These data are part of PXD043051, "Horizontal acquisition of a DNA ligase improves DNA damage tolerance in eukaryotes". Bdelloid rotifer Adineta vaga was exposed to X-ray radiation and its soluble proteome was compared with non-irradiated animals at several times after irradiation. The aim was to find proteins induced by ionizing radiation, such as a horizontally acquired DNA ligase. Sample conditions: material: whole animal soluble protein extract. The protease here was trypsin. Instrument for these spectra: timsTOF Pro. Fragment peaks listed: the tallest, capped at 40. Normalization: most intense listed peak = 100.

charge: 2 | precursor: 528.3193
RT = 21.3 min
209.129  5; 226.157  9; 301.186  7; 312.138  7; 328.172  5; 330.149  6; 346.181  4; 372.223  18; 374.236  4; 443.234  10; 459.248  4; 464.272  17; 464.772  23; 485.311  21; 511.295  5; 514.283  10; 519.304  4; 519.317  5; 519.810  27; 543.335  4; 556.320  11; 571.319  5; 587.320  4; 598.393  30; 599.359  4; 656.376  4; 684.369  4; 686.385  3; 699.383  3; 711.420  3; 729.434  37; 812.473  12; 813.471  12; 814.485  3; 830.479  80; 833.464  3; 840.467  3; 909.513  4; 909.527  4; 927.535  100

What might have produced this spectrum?
  KPTMLLAGPK	99%

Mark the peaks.
m/z 301.19: y3
m/z 372.22: y4
m/z 485.31: y5
m/z 598.39: y6
m/z 729.43: y7
m/z 830.48: y8
m/z 927.54: y9
m/z 464.27: y9(2+)
m/z 226.16: b2
m/z 571.32: b5
m/z 812.47: b8
m/z 909.53: b9
m/z 209.13: b2-NH3
m/z 543.34: a5
m/z 519.32: prec-H2O(2+)
m/z 519.81: prec-NH3(2+)
m/z 312.14: int. PTM-H2O
m/z 328.17: int. TML-H2O
m/z 330.15: int. PTM
m/z 346.18: int. TML
m/z 443.23: int. PTML
m/z 556.32: int. PTMLL

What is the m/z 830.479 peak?
What appears at m/z 830.479 is y8, namely the last 8 residues (TMLLAGPK), charge 1+.

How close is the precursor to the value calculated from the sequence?
Theoretical m/z 528.3177; mass error +3.0 ppm.